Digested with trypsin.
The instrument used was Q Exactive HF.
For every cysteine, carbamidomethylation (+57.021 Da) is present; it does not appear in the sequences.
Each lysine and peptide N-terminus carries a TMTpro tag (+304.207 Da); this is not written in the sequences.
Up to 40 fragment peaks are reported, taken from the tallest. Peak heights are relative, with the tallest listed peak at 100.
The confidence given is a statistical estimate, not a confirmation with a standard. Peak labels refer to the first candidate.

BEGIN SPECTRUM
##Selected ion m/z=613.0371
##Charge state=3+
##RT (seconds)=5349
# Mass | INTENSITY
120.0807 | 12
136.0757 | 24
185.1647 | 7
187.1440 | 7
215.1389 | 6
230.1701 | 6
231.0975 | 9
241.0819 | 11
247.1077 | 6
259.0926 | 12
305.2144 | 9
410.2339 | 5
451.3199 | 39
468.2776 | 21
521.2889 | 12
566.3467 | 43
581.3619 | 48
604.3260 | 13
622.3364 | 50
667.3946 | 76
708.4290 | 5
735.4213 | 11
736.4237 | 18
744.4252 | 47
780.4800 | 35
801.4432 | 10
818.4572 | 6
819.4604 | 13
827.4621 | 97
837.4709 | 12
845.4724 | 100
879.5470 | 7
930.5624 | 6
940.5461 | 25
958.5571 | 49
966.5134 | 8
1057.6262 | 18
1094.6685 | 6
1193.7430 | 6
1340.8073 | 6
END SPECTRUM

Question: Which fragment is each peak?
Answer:
451.3199	y1
566.3467	y2
667.3946	y3
780.4800	y4
879.5470	y5
468.2776	b1
581.3619	b2
744.4252	b3
845.4724	b4
958.5571	b5
1057.6262	b6
827.4621	b4-H2O
940.5461	b5-H2O
930.5624	a5
187.1440	int(TL-CO)
215.1389	int(TL)
136.0757	Y immonium
305.2144	intact tag

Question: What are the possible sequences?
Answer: YLYTLVITDK (99%)

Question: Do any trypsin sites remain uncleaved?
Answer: No missed sites.